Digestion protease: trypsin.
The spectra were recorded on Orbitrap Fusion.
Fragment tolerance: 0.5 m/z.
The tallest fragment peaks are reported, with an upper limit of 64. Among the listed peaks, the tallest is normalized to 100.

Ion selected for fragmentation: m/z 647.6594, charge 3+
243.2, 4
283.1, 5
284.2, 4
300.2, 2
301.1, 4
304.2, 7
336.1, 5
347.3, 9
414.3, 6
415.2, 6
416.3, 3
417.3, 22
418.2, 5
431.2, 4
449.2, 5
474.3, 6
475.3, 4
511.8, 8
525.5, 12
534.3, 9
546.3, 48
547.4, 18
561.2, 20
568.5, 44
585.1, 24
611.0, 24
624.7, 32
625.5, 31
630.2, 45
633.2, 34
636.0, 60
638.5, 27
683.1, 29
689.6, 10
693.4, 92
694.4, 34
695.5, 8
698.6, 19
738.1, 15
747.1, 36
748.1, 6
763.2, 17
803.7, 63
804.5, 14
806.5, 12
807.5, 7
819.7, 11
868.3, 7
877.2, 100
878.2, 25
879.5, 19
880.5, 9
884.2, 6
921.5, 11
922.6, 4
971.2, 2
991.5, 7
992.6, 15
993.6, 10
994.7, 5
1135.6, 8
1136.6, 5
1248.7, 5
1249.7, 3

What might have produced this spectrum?
#1 STM(+15.99)LQVSEKDLFELER [confident]

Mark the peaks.
304.2 [y2], 417.3 [y3], 546.3 [y4], 693.4 [y5], 347.3 [y5^2], 806.5 [y6], 921.5 [y7], 525.5 [y8^2], 633.2 [y10^2], 683.1 [y11^2], 747.1 [y12^2], 803.7 [y13^2], 877.2 [y14^2], 585.1 [y14^3], 336.1 [b3], 449.2 [b4], 1135.6 [b10], 568.5 [b10^2], 1248.7 [b11], 624.7 [b11^2], 698.6 [b12^2], 763.2 [b13^2], 819.7 [b14^2], 884.2 [b15^2], 738.1 [y12-H2O^2], 431.2 [b4-H2O], 689.6 [b12-H2O^2], 418.2 [y3 iso1], 547.4 [y4 iso1], 694.4 [y5 iso1], 807.5 [y6 iso1], 922.6 [y7 iso1], 1136.6 [b10 iso1], 1249.7 [b11 iso1]

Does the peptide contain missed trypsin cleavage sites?
The number of missed sites is 1: after K9.

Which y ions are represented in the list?
y2, y3, y4, y5, y6, y7, y8, y10, y11, y12, y13 and y14.